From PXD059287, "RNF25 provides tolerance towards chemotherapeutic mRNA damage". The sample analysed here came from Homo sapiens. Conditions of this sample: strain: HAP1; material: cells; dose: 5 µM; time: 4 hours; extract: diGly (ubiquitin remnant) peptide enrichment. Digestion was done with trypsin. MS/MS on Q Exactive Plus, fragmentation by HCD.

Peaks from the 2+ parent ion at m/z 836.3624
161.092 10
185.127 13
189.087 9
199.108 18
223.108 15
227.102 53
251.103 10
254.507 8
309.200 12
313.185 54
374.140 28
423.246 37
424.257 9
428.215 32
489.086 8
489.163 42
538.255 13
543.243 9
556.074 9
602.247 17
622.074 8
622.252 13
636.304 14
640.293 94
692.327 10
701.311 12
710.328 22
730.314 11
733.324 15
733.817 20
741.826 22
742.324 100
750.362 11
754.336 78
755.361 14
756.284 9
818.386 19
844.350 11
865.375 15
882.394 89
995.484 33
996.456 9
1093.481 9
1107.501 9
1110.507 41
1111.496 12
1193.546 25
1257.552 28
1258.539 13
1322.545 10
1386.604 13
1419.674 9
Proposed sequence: TSPEM[Oxidation]DIQNPDDGAR[Label:13C(6)15N(4)] (0.99)
Modifications: oxidation on M5 and a heavy SILAC label on R15
Elemental formula: C59[13C]6H104N16[15N]4O29S
Monoisotopic mass: 1670.7081 Da
Explained intensity: 73%
Backbone bonds with an ion: 12 of 14
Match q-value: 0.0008
Source protein: Proliferation marker protein Ki-67 (MKI67, P46013)
Residues: 3127-3141
Protein's organism: Homo sapiens
Measured neutral mass: 1670.710 Da
Labelled peaks:
161.092 10 a2
185.127 13 y1
189.087 9 b2
199.108 18 internal-PE-CO
223.108 15 unknown
227.102 53 internal-PE
251.103 10 unknown
254.507 8 unknown
309.200 12 unknown
313.185 54 y3
374.140 28 internal-PEM[Oxidation]
423.246 37 unknown
424.257 9 unknown
428.215 32 y4
489.086 8 unknown
489.163 42 internal-PEM[Oxidation]D
538.255 13 unknown
543.243 9 y5
556.074 9 unknown
602.247 17 internal-PEM[Oxidation]DI
622.074 8 unknown
622.252 13 unknown
636.304 14 unknown
640.293 94 y6
692.327 10 unknown
701.311 12 unknown
710.328 22 y13-CH4SO²⁺
730.314 11 internal-PEM[Oxidation]DIQ
733.324 15 y13-H2O²⁺
733.817 20 y13-NH3²⁺
741.826 22 unknown
742.324 100 y13²⁺
750.362 11 unknown
754.336 78 y7
755.361 14 unknown
756.284 9 unknown
818.386 19 unknown
844.350 11 unknown
865.375 15 y8-NH3
882.394 89 y8
995.484 33 y9
996.456 9 unknown
1093.481 9 y10-NH3
1107.501 9 unknown
1110.507 41 y10
1111.496 12 unknown
1193.546 25 y11-CH4SO
1257.552 28 y11
1258.539 13 unknown
1322.545 10 unknown
1386.604 13 y12
1419.674 9 unknown